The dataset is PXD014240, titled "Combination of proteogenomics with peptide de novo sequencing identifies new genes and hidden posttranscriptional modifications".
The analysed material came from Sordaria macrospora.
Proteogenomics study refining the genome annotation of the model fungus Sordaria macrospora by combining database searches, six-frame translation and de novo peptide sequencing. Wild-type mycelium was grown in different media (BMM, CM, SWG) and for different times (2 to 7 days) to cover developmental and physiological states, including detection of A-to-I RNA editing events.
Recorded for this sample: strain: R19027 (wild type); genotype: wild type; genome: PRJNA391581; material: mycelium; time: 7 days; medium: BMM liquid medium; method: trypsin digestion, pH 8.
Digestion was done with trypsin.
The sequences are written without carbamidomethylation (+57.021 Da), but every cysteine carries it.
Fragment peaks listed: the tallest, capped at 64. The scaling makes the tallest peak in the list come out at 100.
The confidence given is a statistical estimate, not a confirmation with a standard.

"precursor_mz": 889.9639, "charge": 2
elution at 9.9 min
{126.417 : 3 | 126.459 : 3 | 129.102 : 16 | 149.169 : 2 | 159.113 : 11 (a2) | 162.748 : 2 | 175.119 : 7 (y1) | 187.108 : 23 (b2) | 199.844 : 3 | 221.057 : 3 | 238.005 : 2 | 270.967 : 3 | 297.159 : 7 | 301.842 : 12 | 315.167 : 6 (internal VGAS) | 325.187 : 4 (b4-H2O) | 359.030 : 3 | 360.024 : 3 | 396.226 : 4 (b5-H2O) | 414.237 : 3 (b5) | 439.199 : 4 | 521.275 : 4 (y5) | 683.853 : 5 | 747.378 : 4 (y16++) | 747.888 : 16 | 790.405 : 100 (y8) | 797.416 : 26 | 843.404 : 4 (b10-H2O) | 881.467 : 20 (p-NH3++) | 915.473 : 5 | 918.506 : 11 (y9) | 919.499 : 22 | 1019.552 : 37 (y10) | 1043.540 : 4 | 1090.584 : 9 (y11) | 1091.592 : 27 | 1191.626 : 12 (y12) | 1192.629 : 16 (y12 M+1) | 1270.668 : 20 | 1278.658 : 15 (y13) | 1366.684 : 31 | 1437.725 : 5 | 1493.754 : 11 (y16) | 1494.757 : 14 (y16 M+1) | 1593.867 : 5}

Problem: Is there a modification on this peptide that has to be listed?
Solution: No modification to report.

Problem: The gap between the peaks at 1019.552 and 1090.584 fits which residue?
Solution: Taking the difference yields 71.032, in agreement with alanine (A), residue mass 71.037.

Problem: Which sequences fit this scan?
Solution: SVVGASSTATKPTASSATR
Assignment confidence: firm

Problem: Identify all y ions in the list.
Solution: y1, y5, y8, y9, y10, y11, y12, y13 and y16.

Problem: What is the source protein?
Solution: Uncharacterized protein (SMACR_03465, A0A8S8ZXP4), residues 100 to 118.